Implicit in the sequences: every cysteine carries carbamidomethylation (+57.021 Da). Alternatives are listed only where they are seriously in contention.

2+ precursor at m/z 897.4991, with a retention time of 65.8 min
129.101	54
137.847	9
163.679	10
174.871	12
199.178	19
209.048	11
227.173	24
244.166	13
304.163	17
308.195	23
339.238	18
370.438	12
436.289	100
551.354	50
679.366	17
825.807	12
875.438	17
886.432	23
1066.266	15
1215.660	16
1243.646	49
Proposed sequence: LLMPDHPAPSALPPLKP
Conf.: very likely
PTMs: none
Chemical formula: C84H136N20O21S
Calculated monoisotopic mass: 1792.9910 Da
Explained intensity: 60%
Cleavages seen: 4 of 16
Protein match: Ferredoxin, 2Fe-2S (NITMOv2_1137, A0A0K2G9D9)
Protein positions: 100-116
Order taken from the database: M3-A8, P9-L12, P13-L15, K16-P17
What each peak is: {"y4-H2O+": 436.29, "y5+": 551.35, "b12+": 1243.65, "b2+": 227.17, "internal LPP": 308.20, "a2+": 199.18, "y3-H2O+": 339.24, "b8+": 875.44, "y2+": 244.17}

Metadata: Species of origin: Nitrospira moscoviensis. enzyme=trypsin. Spectrometer: Q Exactive.